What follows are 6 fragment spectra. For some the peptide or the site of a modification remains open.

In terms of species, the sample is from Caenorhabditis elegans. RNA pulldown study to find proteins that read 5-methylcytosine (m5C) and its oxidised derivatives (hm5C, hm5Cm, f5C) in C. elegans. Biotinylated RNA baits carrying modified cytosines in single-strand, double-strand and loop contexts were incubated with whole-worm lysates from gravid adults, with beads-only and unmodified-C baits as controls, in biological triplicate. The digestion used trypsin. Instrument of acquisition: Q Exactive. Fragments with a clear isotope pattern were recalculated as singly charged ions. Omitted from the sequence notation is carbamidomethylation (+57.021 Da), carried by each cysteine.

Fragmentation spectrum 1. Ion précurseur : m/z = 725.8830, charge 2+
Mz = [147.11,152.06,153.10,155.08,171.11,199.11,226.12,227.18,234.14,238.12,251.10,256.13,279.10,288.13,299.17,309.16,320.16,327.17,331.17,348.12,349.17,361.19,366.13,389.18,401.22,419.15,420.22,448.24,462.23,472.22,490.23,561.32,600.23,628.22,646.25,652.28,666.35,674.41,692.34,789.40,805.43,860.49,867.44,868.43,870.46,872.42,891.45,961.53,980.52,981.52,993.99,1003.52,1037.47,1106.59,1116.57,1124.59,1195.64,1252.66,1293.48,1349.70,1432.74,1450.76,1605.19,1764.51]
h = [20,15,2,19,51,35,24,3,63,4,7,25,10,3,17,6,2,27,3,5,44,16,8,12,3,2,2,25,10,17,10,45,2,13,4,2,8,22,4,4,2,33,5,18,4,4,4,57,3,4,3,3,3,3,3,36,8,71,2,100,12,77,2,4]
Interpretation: TPGAYTWILVDSK (0.99)
Modifications: none | Explained intensity: 84% | Bonds covered: 12 of 12 | Protein match: Candidate secreted effector protein (y62h9a.3, Q9XWT5)
Marked peaks:
y1+: 147.11
int PG: 155.08
a2+: 171.11
b2+: 199.11
int PGA: 226.12
int IL: 227.18
y2+: 234.14
b3-H2O+: 238.12
b3+: 256.13
int TW: 288.13
a4+: 299.17
b4-H2O+: 309.16
b4+: 327.17
y3+: 349.17
int PGAY: 389.18
int TWI: 401.22
y4+: 448.24
a5+: 462.23
b5-H2O+: 472.22
b5+: 490.23
y5+: 561.32
y12-H2O++: 666.35
y6+: 674.41
y7+: 860.49
b8-H2O+: 872.42
y8+: 961.53
b9+: 1003.52
y9-H2O+: 1106.59
y9+: 1124.59
y10+: 1195.64
y11+: 1252.66
y12+: 1349.70
prec+: 1450.76

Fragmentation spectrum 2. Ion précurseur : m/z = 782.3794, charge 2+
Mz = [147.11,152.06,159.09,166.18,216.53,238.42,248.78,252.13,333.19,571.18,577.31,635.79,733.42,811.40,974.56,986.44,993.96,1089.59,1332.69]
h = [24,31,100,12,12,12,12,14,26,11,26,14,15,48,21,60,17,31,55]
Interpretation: DN(+0.98)GWDQLRPFWK at M+1 (0.80); or DNGWDQLRPFWK at M+2 (0.10)
Protein match: Isovaleryl-CoA dehydrogenase, mitochondrial (ivd-1, G5EEH6)
Marked peaks, taking the likeliest candidate:
y1+: 147.11
immonium W: 159.09
y2+: 333.19
b5-H2O+: 571.18
y4+: 577.31
y5+: 733.42
y7+: 974.56
b8+: 986.44
y8+: 1089.59
y10+: 1332.69

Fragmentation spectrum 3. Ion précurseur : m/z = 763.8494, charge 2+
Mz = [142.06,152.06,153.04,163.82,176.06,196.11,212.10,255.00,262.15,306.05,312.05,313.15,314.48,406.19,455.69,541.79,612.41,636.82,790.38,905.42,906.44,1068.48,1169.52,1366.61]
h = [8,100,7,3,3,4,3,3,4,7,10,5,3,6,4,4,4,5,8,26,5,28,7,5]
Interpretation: AGQTTYN(+0.98)GVIDCAR (0.90)
Modifications: deamidation on N7 | Explained intensity: 29% | Bonds covered: 5 of 13 | Protein match: Probable calcium-binding mitochondrial carrier K02F3.2 (K02F3.2, Q21153)
Marked peaks:
y3+: 406.19
y7+: 790.38
y8+: 905.42
y9+: 1068.48
y10+: 1169.52

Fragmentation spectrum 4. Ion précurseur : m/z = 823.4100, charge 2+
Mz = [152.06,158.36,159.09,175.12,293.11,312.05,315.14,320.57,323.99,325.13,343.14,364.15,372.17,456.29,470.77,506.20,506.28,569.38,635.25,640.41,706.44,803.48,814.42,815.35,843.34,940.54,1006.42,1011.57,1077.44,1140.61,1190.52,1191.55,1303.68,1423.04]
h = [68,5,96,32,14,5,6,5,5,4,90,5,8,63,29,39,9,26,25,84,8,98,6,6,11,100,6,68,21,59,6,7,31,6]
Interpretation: (+27.99)-QWYEAHYALPLAR (0.90)
Modifications: formylation on the N-terminus | Explained intensity: 87% | Bonds covered: 9 of 12 | Protein match: Small ribosomal subunit protein eS8 (rps-8, P48156)
Marked peaks:
immonium W: 159.09
y1+: 175.12
int YE: 293.11
a2+: 315.14
b2-H2O+: 325.13
b2+: 343.14
int AHY: 372.17
y4+: 456.29
y8++: 470.77
b3+: 506.20
y5+: 569.38
b4+: 635.25
y6+: 640.41
y7+: 803.48
a6+: 815.35
b6+: 843.34
y8+: 940.54
y9+: 1011.57
b8+: 1077.44
y10+: 1140.61
b9+: 1190.52
y11+: 1303.68

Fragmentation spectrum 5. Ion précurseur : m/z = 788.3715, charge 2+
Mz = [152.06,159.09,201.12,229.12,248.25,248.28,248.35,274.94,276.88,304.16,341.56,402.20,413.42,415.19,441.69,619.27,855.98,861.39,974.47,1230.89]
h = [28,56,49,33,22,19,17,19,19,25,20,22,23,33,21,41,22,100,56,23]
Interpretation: DLADWIEIAEDER at M+1 (0.99)
Modifications: none | Explained intensity: 47% | Bonds covered: 4 of 12 | Protein match: Conserved oligomeric Golgi complex subunit 3 (cogc-3, Q6AW08)
Marked peaks:
immonium W: 159.09
a2+: 201.12
b2+: 229.12
y2+: 304.16
y5+: 619.27
y7+: 861.39

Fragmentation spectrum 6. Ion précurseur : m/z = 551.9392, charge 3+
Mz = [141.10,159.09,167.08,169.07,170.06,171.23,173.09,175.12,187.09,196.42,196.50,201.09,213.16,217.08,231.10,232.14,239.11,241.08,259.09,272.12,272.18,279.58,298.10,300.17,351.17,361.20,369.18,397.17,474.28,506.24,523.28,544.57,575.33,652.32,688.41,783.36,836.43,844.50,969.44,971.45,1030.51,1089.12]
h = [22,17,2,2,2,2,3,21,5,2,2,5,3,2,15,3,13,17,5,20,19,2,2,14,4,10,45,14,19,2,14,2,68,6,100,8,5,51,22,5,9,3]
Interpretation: LWAEAIWMEGPHGR at M+1 (0.98)
Modifications: none | Explained intensity: 25% | Bonds covered: 7 of 13 | Protein match: Pre-mRNA-processing factor 6 (prp-6, Q9GRZ2)
Marked peaks:
immonium W: 159.09
y1+: 175.12
y2+: 232.14
int AEA: 272.12
a2+: 272.18
b2+: 300.17
y5-NH3+: 506.24
y5+: 523.28
y6+: 652.32
y7+: 783.36
y8+: 969.44